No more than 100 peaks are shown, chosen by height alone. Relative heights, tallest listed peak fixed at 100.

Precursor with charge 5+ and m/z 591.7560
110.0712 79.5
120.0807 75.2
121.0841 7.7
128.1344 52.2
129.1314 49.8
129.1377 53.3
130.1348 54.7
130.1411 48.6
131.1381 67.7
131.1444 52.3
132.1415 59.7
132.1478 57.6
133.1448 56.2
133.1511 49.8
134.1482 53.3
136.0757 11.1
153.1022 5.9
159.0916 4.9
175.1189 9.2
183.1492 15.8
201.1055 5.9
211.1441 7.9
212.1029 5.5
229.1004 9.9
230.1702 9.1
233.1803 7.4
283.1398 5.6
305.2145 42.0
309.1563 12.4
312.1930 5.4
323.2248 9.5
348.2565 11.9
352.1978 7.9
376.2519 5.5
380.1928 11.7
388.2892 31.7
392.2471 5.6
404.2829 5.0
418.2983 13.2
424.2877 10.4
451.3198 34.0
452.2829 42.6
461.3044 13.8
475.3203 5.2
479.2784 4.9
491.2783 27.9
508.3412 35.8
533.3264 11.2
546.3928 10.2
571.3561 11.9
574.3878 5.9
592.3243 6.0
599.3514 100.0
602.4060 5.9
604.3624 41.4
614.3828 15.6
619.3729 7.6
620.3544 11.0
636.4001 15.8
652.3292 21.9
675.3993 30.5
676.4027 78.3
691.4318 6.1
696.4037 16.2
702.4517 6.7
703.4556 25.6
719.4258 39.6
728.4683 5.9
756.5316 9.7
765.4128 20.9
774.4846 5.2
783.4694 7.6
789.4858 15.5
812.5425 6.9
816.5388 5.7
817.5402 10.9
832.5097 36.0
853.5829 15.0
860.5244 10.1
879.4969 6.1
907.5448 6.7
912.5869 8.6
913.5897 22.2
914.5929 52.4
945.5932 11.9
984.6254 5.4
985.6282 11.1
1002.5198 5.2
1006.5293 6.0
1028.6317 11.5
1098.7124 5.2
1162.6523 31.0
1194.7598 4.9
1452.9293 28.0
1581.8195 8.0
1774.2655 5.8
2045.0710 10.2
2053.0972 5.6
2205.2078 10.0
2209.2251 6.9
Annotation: 120.0807 (Imm-F), 121.0841 (Imm-F isotope), 128.1344 (reporter ion), 129.1314 (reporter ion), 129.1377 (reporter ion), 130.1348 (reporter ion), 130.1411 (reporter ion), 131.1381 (reporter ion), 131.1444 (reporter ion), 132.1415 (reporter ion), 132.1478 (reporter ion), 133.1448 (reporter ion), 133.1511 (reporter ion), 134.1482 (reporter ion), 283.1398 (PNA internal), 305.2145 (whole tag), 309.1563 (PPN internal), 380.1928 (PPNA internal), 424.2877 (a1), 451.3198 (y1), 452.2829 (b1), 508.3412 (y2), 571.3561 (a2), 599.3514 (b2), 619.3729 (y3-NH3), 636.4001 (y3), 696.4037 (b3), 756.5316 (PILK(+304.21) internal), 774.4846 (LK(+304.21)PM internal), 783.4694 (y4), 853.5829 (PPILK(+304.21) internal), 984.6254 (PILK(+304.21)PM internal), 1162.6523 (y8)
Proposed sequence: (+304.21)-FFPPILK(+304.21)PMLPPNAFQGK(+304.21) (99%)
Modified residues: a TMTpro tag on the N-terminus, a TMTpro tag on K7 and a TMTpro tag on K18
Calculated mass: 2953.7437 Da
Share of listed intensity explained: 54%
Backbone bonds with an ion: 8 of 17
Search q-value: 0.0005
Protein: 2,4-dienoyl-CoA reductase [(3E)-enoyl-CoA-producing], mitochondrial (Decr1, Q64591)
Position in protein: 43-60
Measured neutral mass: 2953.744 Da
Order not shown by the fragments: P4-L10, P11-A14
Apparently also in the isolation window: (+304.21)-ADIAIAPLTITLVR/3 at m/z 591.04, with 175.1189 (y1), 491.2783 (b2), 604.3624 (b3), 675.3993 (b4), 702.4517 (y6), 912.5869 (y8)

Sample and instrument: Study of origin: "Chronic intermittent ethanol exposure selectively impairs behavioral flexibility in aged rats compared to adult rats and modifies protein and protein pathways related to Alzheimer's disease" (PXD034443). Sample organism: Rattus norvegicus. The sample: material: hippocampus; time: aged (70 weeks old at start); tmt mix: ethanol gavage and water gavage rats; fraction: 16. Protein cleavage by trypsin. The mass spectrometer was Q Exactive HF.